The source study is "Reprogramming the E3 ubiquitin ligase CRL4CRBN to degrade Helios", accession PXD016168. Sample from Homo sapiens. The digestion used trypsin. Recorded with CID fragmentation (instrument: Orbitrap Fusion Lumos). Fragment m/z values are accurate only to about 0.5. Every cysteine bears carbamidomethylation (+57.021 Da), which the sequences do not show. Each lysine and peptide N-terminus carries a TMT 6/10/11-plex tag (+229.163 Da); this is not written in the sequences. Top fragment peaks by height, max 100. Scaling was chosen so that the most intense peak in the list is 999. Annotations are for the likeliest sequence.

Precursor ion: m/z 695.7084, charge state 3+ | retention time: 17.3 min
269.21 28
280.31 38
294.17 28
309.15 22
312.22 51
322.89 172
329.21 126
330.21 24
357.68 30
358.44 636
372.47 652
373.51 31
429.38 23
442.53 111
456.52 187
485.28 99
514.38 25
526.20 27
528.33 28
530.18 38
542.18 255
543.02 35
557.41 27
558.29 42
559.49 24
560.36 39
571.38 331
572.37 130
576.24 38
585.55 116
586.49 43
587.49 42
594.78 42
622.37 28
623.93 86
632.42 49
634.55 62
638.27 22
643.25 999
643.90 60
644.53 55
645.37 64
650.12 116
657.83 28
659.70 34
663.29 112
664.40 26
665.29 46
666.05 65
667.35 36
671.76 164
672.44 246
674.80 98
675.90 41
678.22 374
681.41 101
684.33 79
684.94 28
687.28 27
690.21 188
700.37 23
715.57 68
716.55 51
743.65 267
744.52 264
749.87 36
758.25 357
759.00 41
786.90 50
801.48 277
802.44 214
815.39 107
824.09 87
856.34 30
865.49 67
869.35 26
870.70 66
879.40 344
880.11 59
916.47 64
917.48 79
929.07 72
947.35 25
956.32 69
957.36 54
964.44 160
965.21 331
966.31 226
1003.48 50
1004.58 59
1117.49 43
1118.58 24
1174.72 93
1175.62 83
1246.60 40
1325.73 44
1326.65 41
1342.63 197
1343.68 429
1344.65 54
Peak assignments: 329.21 = y3 +PGR, 514.38 = y5 +GQ, 571.38 = y6 +G, 700.37 = y7 +E, 801.48 = y8 +T, 916.47 = y9 +D, 1003.48 = y10 +S, 1117.49 = y11 +N, 1174.72 = y12 +G, 1342.63 = y14 +PA, 671.76 = y14(2+), 749.87 = y16(2+) +GV, 644.53 = b2 +KG, 322.89 = b2(2+), 743.65 = b3 +V, 372.47 = b3(2+), 456.52 = b5(2+) +PA, 542.18 = b7(2+) +GN, 585.55 = b8(2+) +S, 643.25 = b9(2+) +D, 758.25 = b11(2+) +TE, 815.39 = b13(2+) +GG, 879.40 = b14(2+) +Q, 312.22 = y3-NH3, 715.57 = a3, 572.37 = y6 isotope, 1118.58 = y11 isotope, 1175.62 = y12 isotope
Call: KGVPAGNSDTEGGQPGR
Reliability: high, 99%
Chemical formula: C81[13C]8H147N25[15N]2O30
Error: +0.8 ppm
Intensity explained: 46%
Bonds covered: 13 of 16
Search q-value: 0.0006
Organism: Homo sapiens
Observed mass: 2084.103 Da